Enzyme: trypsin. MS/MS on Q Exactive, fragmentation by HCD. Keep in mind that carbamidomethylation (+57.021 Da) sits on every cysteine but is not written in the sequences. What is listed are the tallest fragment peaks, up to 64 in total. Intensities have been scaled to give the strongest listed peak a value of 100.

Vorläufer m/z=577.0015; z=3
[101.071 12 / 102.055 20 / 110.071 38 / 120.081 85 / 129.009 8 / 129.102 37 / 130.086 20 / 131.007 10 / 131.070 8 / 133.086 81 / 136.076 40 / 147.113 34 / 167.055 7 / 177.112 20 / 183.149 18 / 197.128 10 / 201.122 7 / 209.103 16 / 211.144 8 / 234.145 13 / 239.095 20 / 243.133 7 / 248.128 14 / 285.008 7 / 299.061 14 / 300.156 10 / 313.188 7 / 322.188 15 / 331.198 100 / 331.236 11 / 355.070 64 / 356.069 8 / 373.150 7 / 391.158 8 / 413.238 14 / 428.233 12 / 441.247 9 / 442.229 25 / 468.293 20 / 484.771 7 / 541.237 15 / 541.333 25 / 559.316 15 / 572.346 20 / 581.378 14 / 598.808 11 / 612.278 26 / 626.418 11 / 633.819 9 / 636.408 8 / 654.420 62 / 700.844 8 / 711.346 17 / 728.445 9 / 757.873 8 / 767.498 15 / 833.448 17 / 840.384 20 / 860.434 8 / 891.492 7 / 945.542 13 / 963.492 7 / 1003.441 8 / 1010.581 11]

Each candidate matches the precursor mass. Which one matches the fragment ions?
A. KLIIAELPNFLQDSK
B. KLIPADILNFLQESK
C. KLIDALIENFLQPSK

C

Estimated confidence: secure
Ion assignments:
Q immonium 101.071
E immonium 102.055
F immonium 120.081
y1-H2O+ 129.102
y1-NH3+ 130.086
y1+ 147.113
y2+ 234.145
IDA internal 300.156
y3-H2O+ 313.188
y3+ 331.198
ENF-H2O internal 373.150
ENF internal 391.158
LIDA internal 413.238
y4-H2O+ 441.247
y4-NH3+ 442.229
b5+ 541.333
y5+ 572.346
b6-H2O+ 636.408
b6+ 654.420
b7+ 767.498
y7+ 833.448
b9+ 1010.581